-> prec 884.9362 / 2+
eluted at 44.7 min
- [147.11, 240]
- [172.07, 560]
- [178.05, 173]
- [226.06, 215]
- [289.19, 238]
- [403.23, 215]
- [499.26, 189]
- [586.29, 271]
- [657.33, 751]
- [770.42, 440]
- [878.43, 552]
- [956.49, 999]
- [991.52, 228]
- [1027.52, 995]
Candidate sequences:
#1 GNLDDNLAWIASHTNK (confidence 99%)
Modified residues: none | Monoisotopic mass: 1767.8540 Da | Matched intensity: 73% | Bond coverage: 8 of 15 | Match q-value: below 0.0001 | Source protein: Malic enzyme (RAM_43745, A0A9R0UDR4) | Order not fixed by the main ion series: G1-N2, L3-L7, H13-N15
Ion assignments: 147.11 y(1) +K; 499.26 y(4) +HTN; 586.29 y(5) +S; 657.33 y(6) +A; 770.42 y(7) +I; 956.49 y(8) +W; 1027.52 y(9) +A; 172.07 b(2) +GN

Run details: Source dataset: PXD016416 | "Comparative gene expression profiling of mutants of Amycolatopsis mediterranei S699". The sample under study is from Amycolatopsis mediterranei S699. Digest: trypsin. The instrument was Q Exactive.